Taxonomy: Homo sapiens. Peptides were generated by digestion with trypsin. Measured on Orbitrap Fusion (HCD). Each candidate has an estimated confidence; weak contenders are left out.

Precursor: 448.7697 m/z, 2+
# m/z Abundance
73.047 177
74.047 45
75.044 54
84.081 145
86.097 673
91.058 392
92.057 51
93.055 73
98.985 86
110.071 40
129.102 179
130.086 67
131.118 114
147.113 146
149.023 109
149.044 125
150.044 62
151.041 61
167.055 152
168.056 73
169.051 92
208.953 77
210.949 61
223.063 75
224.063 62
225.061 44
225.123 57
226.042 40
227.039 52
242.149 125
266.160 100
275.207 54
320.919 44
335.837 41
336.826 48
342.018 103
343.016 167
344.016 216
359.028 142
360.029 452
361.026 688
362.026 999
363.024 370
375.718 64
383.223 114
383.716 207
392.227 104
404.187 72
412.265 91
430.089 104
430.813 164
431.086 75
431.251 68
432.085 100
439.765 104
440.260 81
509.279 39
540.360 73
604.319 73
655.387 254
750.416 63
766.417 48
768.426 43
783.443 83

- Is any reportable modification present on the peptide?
  No, there is none to report.

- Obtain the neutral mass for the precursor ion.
  895.525 Da; that is (m/z − 1.00728) times 2.

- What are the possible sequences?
  IQDKHKK 99%

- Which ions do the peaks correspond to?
  86.097 (immonium L/I), 655.387 (y5), 383.716 (y6-NH3++), 129.102 (y1-H2O), 147.113 (y1), 84.081 (immonium K-NH3), 242.149 (b2), 383.223 (y6-H2O++), 392.227 (y6++), 439.765 (precursor-H2O++), 412.265 (y3), 783.443 (y6), 540.360 (y4), 604.319 (b5-H2O), 130.086 (y1-NH3), 375.718 (b6++), 225.123 (b2-NH3), 275.207 (y2), 766.417 (y6-NH3), 110.071 (immonium H), 509.279 (internal DKHK)

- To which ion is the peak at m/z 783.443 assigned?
  Peak m/z 783.443 -> y6: the last 6 residues (QDKHKK), charge 1+.

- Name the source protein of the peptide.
  Spectrin beta chain, non-erythrocytic 1 (SPTBN1, Q01082), residues 1821 to 1827.

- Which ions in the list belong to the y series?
  y1, y2, y3, y4, y5 and y6.

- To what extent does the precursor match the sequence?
  From the calculated m/z, 448.7693, an error of +1.0 ppm follows.